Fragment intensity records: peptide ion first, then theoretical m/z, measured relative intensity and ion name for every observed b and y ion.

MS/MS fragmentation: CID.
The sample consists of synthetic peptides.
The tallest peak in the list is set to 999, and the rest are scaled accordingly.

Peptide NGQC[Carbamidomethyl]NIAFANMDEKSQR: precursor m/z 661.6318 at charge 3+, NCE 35
259.656 10 y4++
300.130 54 b3
303.178 9 y2
324.177 10 y5++
381.691 11 y6++
390.210 37 y3
447.211 13 y7++
460.161 23 b4
504.232 64 y8++
518.305 16 y4
539.751 115 y9++
574.204 11 b5
613.285 274 y10++
647.347 41 y5
648.804 759 y11++
687.288 29 b6
705.346 129 y12++
758.325 24 b7
762.367 362 y13++
762.374 362 y6
797.343 12 b14++
840.859 10 b15++
842.383 999 y14++
893.415 4 y7
904.888 5 b16++
905.393 8 b8
906.412 85 y15++
934.923 44 y16++
976.431 14 b9
1007.457 5 y8
1078.495 11 y9
1090.474 6 b10
1221.514 1 b11
1225.563 9 y10
1296.600 2 y11
1336.541 4 b12
1465.583 4 b13

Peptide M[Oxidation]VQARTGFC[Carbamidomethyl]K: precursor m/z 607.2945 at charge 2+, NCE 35
247.111 157 b2
301.658 17 b5++
307.143 541 y2
375.170 282 b3
446.207 79 b4
454.212 307 y3
454.226 307 b8++
484.243 385 y8++
511.233 245 y4
533.777 246 y9++
534.242 246 b9++
602.308 150 b5
612.281 80 y5
703.356 180 b6
760.377 288 b7
768.382 270 y6
839.419 758 y7
907.445 999 b8
967.478 919 y8
1066.546 82 y9
1067.476 564 b9

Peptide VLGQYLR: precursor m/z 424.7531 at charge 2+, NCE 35
175.119 19 y1
213.160 241 b2
270.181 14 b3
288.203 19 y2
290.166 2 y4++
318.677 7 y5++
375.219 36 y6++
398.240 31 b4
451.266 56 y3
561.303 11 b5
579.325 29 y4
636.346 999 y5
674.387 22 b6
749.430 61 y6

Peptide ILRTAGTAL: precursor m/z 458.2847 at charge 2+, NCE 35
132.102 37 y1
203.139 170 y2
227.175 77 b2
278.184 4 b5++
304.187 23 y3
306.695 2 b6++
345.201 28 y7++
357.219 56 b7++
361.208 74 y4
392.737 999 b8++
432.245 25 y5
484.324 35 b4
533.293 64 y6
555.361 122 b5
612.383 111 b6
689.394 265 y7
713.430 339 b7
784.468 513 b8
802.478 48 y8

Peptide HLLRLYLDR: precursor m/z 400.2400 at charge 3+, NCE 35
126.079 1 b2++
175.119 536 y1
202.119 5 y3++
251.150 342 b2
260.671 95 b4++
283.650 10 y4++
290.146 31 y2
317.213 26 b5++
340.192 7 y5++
364.234 26 b3
403.230 8 y3
418.243 30 y6++
455.287 48 b7++
474.785 843 y7++
512.801 833 b8++
520.335 11 b4
531.327 999 y8++
566.293 63 y4
633.419 9 b5
679.377 55 y5
796.483 13 b6
909.567 2 b7
1024.594 1 b8

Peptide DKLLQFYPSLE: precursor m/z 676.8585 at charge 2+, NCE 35
244.129 10 b2
261.145 62 y2
348.177 17 y3
357.213 22 b3
373.216 2 b6++
445.229 852 y4
454.747 5 b7++
470.297 179 b4
503.274 6 b8++
546.790 17 b9++
598.356 185 b5
603.332 193 b10++
608.293 620 y5
745.424 538 b6
755.361 221 y6
883.420 222 y7
908.488 999 b7
996.504 40 y8
1005.540 29 b8
1092.572 91 b9
1109.588 67 y9
1205.656 153 b10
1237.683 1 y10

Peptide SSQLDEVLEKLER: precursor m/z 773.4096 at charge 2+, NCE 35
303.130 70 b3
304.162 103 y2
394.237 10 y6++
416.214 81 b4
417.246 274 y3
443.771 44 y7++
508.293 48 y8++
531.241 110 b5
545.341 666 y4
565.290 4 b10++
565.806 94 y9++
621.832 7 b11++
622.348 274 y10++
660.284 106 b6
674.383 598 y5
729.894 121 y12++
759.352 123 b7
787.467 919 y6
872.436 80 b8
886.536 636 y7
1001.479 122 b9
1015.578 787 y8
1129.573 34 b10
1130.605 999 y9
1242.658 88 b11
1243.689 449 y10
1371.700 158 b12
1371.748 158 y11
1458.780 1 y12

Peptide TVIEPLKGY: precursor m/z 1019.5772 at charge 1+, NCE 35
314.207 10 b3
367.198 169 y3
443.250 48 b4
480.282 23 y4
540.303 35 b5
577.334 999 y5
653.387 171 b6
706.377 116 y6
781.482 136 b7
819.461 167 y7
838.503 462 b8
918.529 5 y8

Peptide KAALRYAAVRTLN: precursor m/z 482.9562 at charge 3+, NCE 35
133.061 1 y1
136.092 1 b3++
200.139 5 b2
246.145 3 y2
252.150 1 y4++
270.684 8 b5++
271.176 8 b3
301.685 4 y5++
337.203 5 y6++
347.193 2 y3
352.216 3 b6++
372.722 3 y7++
384.261 4 b4
387.735 12 b7++
423.253 14 b8++
454.253 5 y8++
503.294 17 y4
532.304 20 y9++
540.362 6 b5
550.838 7 b10++
588.846 38 y10++
601.362 9 b11++
602.362 39 y5
624.365 391 y11++
657.904 31 b12++
659.883 999 y12++
673.399 44 y6
703.425 2 b6
744.436 8 y7
774.462 1 b7
845.499 2 b8
907.500 9 y8

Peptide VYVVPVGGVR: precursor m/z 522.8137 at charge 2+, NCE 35
175.119 4 y1
244.153 2 y5++
263.139 247 b2
274.187 3 y2
292.679 25 y6++
331.209 9 y3
342.214 13 y7++
362.207 354 b3
388.230 19 y4
391.748 21 y8++
461.276 435 b4
473.279 26 y9++
487.299 23 y5
558.329 20 b5
584.352 999 y6
657.397 14 b6
683.420 337 y7
714.419 9 b7
771.440 3 b8
782.488 566 y8
870.508 8 b9
945.552 8 y9

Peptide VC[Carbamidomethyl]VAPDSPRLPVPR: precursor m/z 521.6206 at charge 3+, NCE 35
175.119 1 y1
186.124 1 y3++
260.106 113 b2
272.172 2 y2
291.192 1 y5++
359.175 50 b3
371.240 1 y3
417.769 3 y7++
430.212 34 b4
461.285 81 y8++
468.293 3 y4
491.742 3 b9++
527.265 1 b5
548.284 2 b10++
567.325 110 y10++
581.377 2 y5
602.844 398 y11++
642.292 16 b6
646.345 2 b12++
652.378 999 y12++
694.871 1 b13++
729.324 1 b7
732.393 57 y13++
737.478 1 y6
826.376 1 b8
834.531 1 y7
921.563 1 y8
1036.590 1 y9
1192.614 1 b11